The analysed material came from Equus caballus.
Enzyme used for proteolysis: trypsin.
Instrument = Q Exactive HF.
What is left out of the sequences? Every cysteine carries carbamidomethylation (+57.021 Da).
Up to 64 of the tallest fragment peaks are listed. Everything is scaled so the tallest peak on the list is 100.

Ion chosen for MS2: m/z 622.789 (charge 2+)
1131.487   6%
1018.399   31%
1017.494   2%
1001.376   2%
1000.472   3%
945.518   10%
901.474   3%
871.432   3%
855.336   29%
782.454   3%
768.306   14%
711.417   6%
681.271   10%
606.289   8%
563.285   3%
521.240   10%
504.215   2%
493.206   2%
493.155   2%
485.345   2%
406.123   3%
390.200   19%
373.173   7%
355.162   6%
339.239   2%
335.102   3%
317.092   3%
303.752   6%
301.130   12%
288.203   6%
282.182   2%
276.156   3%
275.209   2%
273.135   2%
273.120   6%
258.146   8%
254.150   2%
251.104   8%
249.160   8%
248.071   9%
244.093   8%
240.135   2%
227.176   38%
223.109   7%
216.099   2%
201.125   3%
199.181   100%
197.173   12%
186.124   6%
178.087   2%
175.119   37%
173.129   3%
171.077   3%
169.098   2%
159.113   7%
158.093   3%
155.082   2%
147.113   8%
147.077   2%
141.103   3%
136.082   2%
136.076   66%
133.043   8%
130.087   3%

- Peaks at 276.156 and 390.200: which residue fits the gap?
  Observed difference: 114.044. Matching residue: asparagine (N). Residue mass: 114.043.

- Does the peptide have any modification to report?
  Negative.

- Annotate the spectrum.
  y1 +K (147.113); y2 +E (276.156); y3 +N (390.200); y4 +M (521.240); y5 +C (681.271); y6 +S (768.306); y7 +S (855.336); y8 +Y (1018.399); y9 +L (1131.487); b2 +IL (227.176); y1-NH3 (130.087); y2-H2O (258.146); y3-NH3 (373.173); y4-NH3 (504.215); y8-NH3 (1001.376); a2 (199.181); internal-NE-CO (216.099); internal-YS-CO (223.109); internal-NE (244.093); internal-SC (248.071); internal-YS (251.104); internal-SSC-H2O (317.092); internal-SSC (335.102); internal-CMN (406.123); internal-SCMN (493.155); Imm-C(cam) (133.043); Imm-Y (136.076)

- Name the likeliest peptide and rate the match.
  1) ILYSSCMNEK (99%)